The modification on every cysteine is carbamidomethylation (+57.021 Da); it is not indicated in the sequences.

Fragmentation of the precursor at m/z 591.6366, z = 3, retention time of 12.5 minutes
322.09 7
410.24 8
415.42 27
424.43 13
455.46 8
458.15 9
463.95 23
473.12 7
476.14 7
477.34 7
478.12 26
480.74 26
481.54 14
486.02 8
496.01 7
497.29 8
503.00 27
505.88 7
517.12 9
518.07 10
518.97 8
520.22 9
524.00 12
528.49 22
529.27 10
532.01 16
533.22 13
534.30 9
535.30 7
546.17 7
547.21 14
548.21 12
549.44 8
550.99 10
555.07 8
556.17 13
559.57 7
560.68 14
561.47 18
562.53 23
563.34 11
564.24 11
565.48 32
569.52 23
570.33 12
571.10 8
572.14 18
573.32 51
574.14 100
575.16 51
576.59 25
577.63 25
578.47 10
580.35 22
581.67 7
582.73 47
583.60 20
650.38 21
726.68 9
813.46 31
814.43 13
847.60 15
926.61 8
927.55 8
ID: VHPPTESVLYNDVFR (90%)
Monoisotopic mass: 1771.8893 Da
Share of listed intensity explained: 20%
Cleavages seen: 4 of 14
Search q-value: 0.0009
From protein: Protein WWC2 (Wwc2, Q6NXJ0)
Position in protein: 756-770
Organism: Mus musculus
Neutral mass: 1771.888 Da
Order taken from the database: V1-V8, N11-V13, F14-R15
Interpreted peaks:
322.09: y(2)
415.42: b(8)-H2O++
424.43: b(8)++
463.95: y(7)++
480.74: b(9)++
562.53: b(10)++
650.38: y(5)
726.68: b(13)++
813.46: y(6)
814.43: y(6) M+1
847.60: b(8)
926.61: y(7)

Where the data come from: The sample was prepared from Mus musculus. Streptavidin pull-down of biotinylated proteins, SDS-PAGE cut into 15 slices per lane, in-gel trypsin digestion; nanoLC C18 with LTQ-Orbitrap Velos Pro, top-12 data-dependent ion-trap CID, Mascot search. Experimental condition: strain: Neuro2a; material: cells; treatment: biotin; extract: streptavidin pull-down, SDS-PAGE gel slice, in-gel trypsin digest; method: nanoLC C18, LTQ-Orbitrap Velos Pro, data-dependent CID. Enzyme: trypsin. MS2 resolution: low (0.5 m/z tolerance).